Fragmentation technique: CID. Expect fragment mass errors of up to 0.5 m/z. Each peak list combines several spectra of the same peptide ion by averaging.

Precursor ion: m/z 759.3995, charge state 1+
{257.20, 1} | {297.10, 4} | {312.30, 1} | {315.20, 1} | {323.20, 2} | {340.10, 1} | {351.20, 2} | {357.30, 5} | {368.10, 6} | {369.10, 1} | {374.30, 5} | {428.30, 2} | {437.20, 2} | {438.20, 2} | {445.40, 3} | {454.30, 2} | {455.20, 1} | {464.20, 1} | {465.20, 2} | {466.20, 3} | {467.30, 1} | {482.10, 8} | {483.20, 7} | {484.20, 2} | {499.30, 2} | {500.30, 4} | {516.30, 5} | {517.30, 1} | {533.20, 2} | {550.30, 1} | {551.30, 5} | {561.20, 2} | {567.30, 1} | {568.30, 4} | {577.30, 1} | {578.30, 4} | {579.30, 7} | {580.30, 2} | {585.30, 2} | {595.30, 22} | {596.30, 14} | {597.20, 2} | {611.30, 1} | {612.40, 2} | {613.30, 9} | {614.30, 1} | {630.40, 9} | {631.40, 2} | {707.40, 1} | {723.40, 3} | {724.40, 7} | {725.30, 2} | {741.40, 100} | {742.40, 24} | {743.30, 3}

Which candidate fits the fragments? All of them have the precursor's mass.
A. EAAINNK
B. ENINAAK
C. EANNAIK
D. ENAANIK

D. b and y ions matched in the spectrum: 3 for A, 4 for B, 5 for C and 7 for D.

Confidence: firm
Assignments:
mz,ion
482.10,b5-18
595.30,b6-18
613.30,b6
614.30,b6 13C
630.40,y6
631.40,y6 13C
741.40,prec-18